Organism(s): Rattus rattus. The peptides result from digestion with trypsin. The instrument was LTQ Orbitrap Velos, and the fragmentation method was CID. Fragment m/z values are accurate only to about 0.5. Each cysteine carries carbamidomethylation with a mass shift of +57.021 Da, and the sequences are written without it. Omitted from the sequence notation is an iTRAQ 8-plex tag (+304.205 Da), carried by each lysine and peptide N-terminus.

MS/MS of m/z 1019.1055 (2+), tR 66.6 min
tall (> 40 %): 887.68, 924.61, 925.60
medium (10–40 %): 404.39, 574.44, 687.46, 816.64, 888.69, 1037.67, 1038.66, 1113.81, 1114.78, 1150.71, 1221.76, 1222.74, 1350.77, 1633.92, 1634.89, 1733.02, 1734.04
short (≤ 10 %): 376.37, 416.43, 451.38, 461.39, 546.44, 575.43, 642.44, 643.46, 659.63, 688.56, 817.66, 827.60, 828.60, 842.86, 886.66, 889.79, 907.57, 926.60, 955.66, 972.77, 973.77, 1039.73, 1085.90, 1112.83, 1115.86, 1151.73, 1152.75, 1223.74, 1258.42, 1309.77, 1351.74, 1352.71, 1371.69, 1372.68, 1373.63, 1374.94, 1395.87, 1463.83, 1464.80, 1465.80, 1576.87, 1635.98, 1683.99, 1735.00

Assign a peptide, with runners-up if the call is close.
VGLLEALLPGQPEAVAR
Assignment confidence: confident
Other possibilities: none

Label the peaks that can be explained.
y_9+ 924.61, b_6+ 887.68, y_9+ M+1 925.60, b_8+ 1113.81, b_5+ 816.64, b_8+ M+1 1114.78, y_10+ 1037.67, b_6+ M+1 888.69, y_12+ 1221.76, y_16+ 1633.92, y_12+ M+1 1222.74, y_10+ M+1 1038.66, y_11+ 1150.71, b_4+ 687.46, y_16+ M+1 1634.89, b_3+ 574.44, y_13+ 1350.77, b_1+ 404.39, b_2+ 461.39, y_14+ 1463.83, y_6+ 642.44, y_13+ M+1 1351.74, y_11+ M+1 1151.73, a_7+ 972.77, y_14+ M+1 1464.80, a_3+ 546.44, y_8+ 827.60, y_6+ M+1 643.46, b_11+ 1395.87, y_4+ 416.43, b_4+ M+1 688.56, y_9-NH3+ 907.57, y_15+ 1576.87, b_3+ M+1 575.43, a_1+ 376.37, y_8+ M+1 828.60, a_4+ 659.63